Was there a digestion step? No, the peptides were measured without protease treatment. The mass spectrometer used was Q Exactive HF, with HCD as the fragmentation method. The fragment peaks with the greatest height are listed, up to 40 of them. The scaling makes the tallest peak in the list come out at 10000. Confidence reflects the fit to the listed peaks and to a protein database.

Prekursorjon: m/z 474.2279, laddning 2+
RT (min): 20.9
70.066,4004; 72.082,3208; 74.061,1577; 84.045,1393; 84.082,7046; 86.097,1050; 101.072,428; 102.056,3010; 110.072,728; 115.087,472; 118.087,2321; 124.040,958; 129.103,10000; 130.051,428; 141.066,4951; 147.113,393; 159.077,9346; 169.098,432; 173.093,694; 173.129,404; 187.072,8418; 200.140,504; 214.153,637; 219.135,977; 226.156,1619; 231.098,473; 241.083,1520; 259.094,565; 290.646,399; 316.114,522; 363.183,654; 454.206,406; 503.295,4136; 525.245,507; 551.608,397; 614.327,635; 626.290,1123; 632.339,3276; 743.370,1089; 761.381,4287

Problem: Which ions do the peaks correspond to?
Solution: 118.087 y1, 219.135 y2, 503.295 y5, 632.339 y6, 761.381 y7, 187.072 b2, 316.114 b3, 614.327 y6-H2O, 743.370 y7-H2O, 159.077 a2, 173.093 int AT, 231.098 int EE-CO, 241.083 int EE-H2O, 259.094 int EE, 72.082 V immonium, 74.061 T immonium, 84.045 E-H2O immonium, 102.056 E immonium

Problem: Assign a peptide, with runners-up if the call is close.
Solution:
1) GEEEGRATV (99%)

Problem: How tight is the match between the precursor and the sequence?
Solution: The calculated m/z equals 474.2251; accordingly, the error equals +6.0 ppm.

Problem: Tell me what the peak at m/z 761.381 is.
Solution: The m/z 761.381 peak is y7, meaning the last 7 residues (EEGRATV), charge 1+.